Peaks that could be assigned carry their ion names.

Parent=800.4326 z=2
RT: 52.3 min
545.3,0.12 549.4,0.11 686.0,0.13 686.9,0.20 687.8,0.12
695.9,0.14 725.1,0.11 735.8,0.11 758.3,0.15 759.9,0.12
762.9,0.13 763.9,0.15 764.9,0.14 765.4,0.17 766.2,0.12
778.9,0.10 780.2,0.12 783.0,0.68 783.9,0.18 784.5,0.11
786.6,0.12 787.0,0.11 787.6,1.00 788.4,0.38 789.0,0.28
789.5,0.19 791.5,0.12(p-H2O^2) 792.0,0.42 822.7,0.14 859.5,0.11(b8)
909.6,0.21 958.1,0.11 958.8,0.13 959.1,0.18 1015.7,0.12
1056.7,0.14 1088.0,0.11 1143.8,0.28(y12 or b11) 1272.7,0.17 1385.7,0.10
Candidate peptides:
1. MIVLDLSSINGGAPGR	weak, 45%
2. ILVEELNNNLQGSR via the M+1 peak	very weak, 10%
Another sequence also explains some of the peaks.
Measured neutral mass: 1598.851 Da

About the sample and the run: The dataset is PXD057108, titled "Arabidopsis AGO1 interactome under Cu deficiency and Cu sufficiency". The sample was taken from Arabidopsis thaliana. Digested with trypsin. Data were collected with CID fragmentation on Orbitrap Fusion. Fragment tolerance: 0.5 m/z.